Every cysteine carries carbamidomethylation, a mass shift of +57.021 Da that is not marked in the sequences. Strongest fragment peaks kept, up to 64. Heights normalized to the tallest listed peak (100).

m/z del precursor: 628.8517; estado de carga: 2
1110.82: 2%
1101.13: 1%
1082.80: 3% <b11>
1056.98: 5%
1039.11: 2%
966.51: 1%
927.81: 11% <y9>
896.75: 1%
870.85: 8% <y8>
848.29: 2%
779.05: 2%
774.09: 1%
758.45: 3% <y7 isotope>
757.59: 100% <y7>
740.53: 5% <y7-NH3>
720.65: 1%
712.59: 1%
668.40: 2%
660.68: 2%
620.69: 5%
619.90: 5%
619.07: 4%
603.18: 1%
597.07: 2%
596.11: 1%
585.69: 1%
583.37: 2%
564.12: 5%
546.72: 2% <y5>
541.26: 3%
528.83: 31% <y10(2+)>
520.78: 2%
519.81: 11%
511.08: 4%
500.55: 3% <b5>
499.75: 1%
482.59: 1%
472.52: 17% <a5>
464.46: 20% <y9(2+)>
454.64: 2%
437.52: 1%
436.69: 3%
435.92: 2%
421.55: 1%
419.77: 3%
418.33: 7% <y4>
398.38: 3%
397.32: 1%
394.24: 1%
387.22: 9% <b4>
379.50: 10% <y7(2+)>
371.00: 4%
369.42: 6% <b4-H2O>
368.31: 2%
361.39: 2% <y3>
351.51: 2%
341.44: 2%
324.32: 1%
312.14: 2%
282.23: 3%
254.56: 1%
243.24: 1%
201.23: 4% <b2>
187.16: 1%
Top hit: SLEGLPNKGSVR
How sure: 0.99
Elemental formula: C53H93N17O18; Calculated monoisotopic mass: 1255.6884 Da; Explained intensity: 69%; Cleavages seen: 8 of 11; Observed mass: 1255.689 Da; Order taken from the database: S1-L2, P6-N7, S10-V11

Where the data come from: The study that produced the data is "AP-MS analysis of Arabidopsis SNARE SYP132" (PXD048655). Organism: Arabidopsis thaliana. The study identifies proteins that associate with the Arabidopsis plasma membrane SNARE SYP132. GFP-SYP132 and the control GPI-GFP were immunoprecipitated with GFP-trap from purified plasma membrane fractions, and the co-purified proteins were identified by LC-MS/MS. Recorded for this sample: material: plasma membrane fraction, GFP-trap co-immunoprecipitate. Protein digestion was performed with trypsin. The peptide ions were fragmented by CID; the mass spectrometer was LTQ Orbitrap Elite. Fragment m/z values are accurate only to about 0.5.